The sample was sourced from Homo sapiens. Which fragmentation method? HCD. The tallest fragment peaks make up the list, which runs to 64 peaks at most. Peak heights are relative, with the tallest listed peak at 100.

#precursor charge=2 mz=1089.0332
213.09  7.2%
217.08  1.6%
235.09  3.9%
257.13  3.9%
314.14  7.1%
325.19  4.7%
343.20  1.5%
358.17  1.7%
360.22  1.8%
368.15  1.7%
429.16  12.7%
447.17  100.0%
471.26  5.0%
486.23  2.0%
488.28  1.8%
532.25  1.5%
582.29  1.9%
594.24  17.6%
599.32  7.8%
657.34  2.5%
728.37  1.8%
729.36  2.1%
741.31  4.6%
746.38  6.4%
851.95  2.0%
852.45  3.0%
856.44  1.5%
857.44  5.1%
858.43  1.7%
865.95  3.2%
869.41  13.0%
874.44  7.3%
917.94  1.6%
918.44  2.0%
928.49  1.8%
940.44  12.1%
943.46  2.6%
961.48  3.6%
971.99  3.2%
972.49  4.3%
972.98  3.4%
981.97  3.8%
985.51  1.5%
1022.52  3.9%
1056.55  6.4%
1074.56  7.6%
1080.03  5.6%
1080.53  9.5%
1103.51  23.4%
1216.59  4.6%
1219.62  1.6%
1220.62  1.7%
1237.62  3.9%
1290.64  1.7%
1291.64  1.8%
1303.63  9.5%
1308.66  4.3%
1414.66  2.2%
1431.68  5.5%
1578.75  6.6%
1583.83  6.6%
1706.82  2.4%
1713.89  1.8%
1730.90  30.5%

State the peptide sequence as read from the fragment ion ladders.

At charge 2+, a precursor m/z of 1089.0332 gives a neutral mass of 2176.052 Da.

y ladder, starting at 19.018 for water plus a proton, read from the C-terminus:
y2 235.09: +216.07 = perhaps D + T, or E + S (order unknown)
y4 447.17: +212.08 = perhaps D + P (order unknown)
y5 594.24: +147.07 = F
y6 741.31: +147.07 = F
y7 869.41: +128.10 = K
y8 940.44: +71.03 = A
y9 1103.51: +163.07 = Y
y10 1216.59: +113.08 = L/I
y11 1303.63: +87.04 = S
y12 1431.68: +128.05 = Q
y13 1578.75: +147.07 = F
y14 1706.82: +128.07 = Q
What remains between the final y ion and the whole peptide (MH+)? 470.24 = a gap that this step does not resolve

b series, reading in from the N-terminus, initial value a proton (1.007):
b(n) 343.20: +342.19 = perhaps R + W (order unknown)
b(n) 471.26: +128.06 = Q
b(n) 599.32: +128.06 = Q
b(n) 746.38: +147.06 = F
b(n) 874.44: +128.06 = Q
b(n) 961.48: +87.04 = S
b(n) 1074.56: +113.08 = L/I
b(n) 1237.62: +163.06 = Y
b(n) 1308.66: +71.04 = A
b(n) 1583.83: +275.17 = perhaps F + K (order unknown)
b(n) 1730.90: +147.07 = F

These singly charged ions give only part of the sequence: {342.19}QQFQSLYAKFF{212.08}{216.07}. L = Leu or Ile.

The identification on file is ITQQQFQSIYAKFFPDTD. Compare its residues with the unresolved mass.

342.19 = ITQ (calculated 342.190)
212.08 = PD (calculated 212.080)
216.07 = TD (calculated 216.075)
Peptide mass: 2176.048 Da (calculated).

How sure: very high, 99%
Matched peaks:
- y2, 235.09
- y4, 447.17
- y5, 594.24
- y6, 741.31
- y7, 869.41
- y8, 940.44
- y9, 1103.51
- y10, 1216.59
- y11, 1303.63
- y12, 1431.68
- y13, 1578.75
- y14, 1706.82
- y15²⁺, 917.94
- y16²⁺, 981.97
- b3, 343.20
- b4, 471.26
- b5, 599.32
- b6, 746.38
- b7, 874.44
- b8, 961.48
- b9, 1074.56
- b10, 1237.62
- b11, 1308.66
- b13, 1583.83
- b14, 1730.90
- b14²⁺, 865.95
- b16²⁺, 971.99
- b17²⁺, 1022.52
- y2-H2O, 217.08
- y4-H2O, 429.16
- y12-NH3, 1414.66
- b3-H2O, 325.19
- b5-NH3, 582.29
- b6-H2O, 728.37
- b6-NH3, 729.36
- b7-H2O, 856.44
- b8-H2O, 943.46
- b9-H2O, 1056.55
- b10-H2O, 1219.62
- b11-H2O, 1290.64
- b11-NH3, 1291.64
- b14-NH3²⁺, 857.44
- precursor-H2O²⁺, 1080.03
- precursor-NH3²⁺, 1080.53
- int. PD, 213.09
- int. QQ, 257.13
- int. PDT, 314.14
- int. TQQ, 358.17
- int. TQQQ, 486.23
- int. QQQF, 532.25
- y15²⁺ 13C, 918.44
- b16²⁺ 13C, 972.49
- b10-H2O 13C, 1220.62